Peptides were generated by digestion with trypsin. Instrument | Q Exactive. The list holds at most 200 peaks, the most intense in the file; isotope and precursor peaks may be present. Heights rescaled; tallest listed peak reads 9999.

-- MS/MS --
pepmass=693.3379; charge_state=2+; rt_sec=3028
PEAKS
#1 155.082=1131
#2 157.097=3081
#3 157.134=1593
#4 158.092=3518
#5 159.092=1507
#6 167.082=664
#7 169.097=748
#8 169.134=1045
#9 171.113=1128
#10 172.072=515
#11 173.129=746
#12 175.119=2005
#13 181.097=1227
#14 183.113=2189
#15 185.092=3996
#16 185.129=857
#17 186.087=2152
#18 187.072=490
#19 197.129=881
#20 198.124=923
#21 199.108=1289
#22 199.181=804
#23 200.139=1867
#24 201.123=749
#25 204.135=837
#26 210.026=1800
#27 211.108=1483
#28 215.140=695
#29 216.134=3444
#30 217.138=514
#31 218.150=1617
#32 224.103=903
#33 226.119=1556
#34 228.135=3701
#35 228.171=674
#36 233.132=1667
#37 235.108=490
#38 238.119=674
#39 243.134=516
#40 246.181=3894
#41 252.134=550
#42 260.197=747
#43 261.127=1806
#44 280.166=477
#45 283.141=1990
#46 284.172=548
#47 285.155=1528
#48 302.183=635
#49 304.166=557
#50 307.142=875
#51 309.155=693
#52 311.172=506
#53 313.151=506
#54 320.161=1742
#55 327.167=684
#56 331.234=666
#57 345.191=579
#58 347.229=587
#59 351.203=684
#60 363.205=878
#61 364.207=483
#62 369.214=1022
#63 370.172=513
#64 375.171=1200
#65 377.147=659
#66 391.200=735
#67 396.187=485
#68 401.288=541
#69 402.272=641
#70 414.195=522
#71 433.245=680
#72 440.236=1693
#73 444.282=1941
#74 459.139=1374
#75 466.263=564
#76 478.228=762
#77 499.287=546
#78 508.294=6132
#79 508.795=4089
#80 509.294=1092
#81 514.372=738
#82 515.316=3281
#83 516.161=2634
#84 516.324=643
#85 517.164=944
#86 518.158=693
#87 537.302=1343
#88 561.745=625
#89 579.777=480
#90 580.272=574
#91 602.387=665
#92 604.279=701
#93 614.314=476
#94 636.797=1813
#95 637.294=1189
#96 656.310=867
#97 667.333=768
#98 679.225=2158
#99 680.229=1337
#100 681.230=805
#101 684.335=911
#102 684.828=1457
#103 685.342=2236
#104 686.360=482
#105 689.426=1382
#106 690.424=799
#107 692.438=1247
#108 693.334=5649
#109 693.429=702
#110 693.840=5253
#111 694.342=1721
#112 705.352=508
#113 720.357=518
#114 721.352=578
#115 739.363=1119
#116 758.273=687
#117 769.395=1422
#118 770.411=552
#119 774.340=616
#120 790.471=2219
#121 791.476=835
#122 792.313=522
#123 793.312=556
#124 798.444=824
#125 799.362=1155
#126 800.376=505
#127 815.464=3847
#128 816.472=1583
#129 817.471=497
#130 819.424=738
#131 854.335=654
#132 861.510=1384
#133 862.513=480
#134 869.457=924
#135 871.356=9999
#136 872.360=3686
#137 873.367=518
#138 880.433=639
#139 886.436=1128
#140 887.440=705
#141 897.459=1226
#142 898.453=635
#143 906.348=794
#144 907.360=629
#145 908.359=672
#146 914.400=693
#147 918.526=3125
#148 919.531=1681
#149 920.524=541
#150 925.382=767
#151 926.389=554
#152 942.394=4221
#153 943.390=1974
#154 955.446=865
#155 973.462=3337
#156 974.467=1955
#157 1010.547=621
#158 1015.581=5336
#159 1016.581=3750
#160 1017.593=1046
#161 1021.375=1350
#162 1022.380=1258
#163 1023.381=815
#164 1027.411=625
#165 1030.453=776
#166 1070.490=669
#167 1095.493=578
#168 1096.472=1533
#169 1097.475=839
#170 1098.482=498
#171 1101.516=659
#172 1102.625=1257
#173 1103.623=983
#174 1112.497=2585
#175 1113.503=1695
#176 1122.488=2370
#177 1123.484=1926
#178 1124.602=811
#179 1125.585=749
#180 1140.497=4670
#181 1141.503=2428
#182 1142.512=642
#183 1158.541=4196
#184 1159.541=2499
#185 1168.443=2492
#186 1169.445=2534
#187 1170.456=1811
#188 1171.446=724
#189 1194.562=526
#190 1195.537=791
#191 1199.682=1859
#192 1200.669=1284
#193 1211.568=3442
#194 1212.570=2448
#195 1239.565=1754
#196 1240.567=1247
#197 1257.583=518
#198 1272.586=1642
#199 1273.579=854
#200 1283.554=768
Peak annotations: 200.139: a2 | 211.108: b2-17 | 228.135: b2 | 228.171: y2-18 | 246.181: y2 | 285.155: b3 | 347.229: y3 | 369.214: int APTV | 396.187: b4-17 | 444.282: y4 | 478.228: y9-18^2+ | 515.316: y5 | 516.324: y5 isotope | 579.777: y11^2+ | 636.797: y12^2+ | 637.294: y12^2+ isotope | 684.335: parent-18^2+ | 684.828: parent-17^2+ | 693.334: parent^2+ | 693.840: parent^2+ isotope | 694.342: parent^2+ 2nd isotope | 721.352: y7-18 | 739.363: y7 | 854.335: b8-17 | 871.356: b8 | 872.360: b8 isotope | 873.367: b8 2nd isotope | 886.436: y8 | 887.440: y8 isotope | 914.400: a9 | 942.394: b9 | 943.390: b9 isotope | 955.446: y9-18 | 973.462: y9 | 974.467: y9 isotope | 1101.516: y10 | 1112.497: a11 | 1113.503: a11 isotope | 1122.488: b11-18 | 1123.484: b11-18 isotope | 1140.497: b11 | 1141.503: b11 isotope | 1142.512: b11 2nd isotope | 1158.541: y11 | 1159.541: y11 isotope | 1211.568: a12 | 1212.570: a12 isotope | 1239.565: b12 | 1240.567: b12 isotope | 1272.586: y12 | 1273.579: y12 isotope
Assignment: LNGQSFSDAPTVK with a sodium ion in place of a proton (+21.982 Da) (unlocalised)
Match confidence: strong
Precursor neutral mass: 1384.661 Da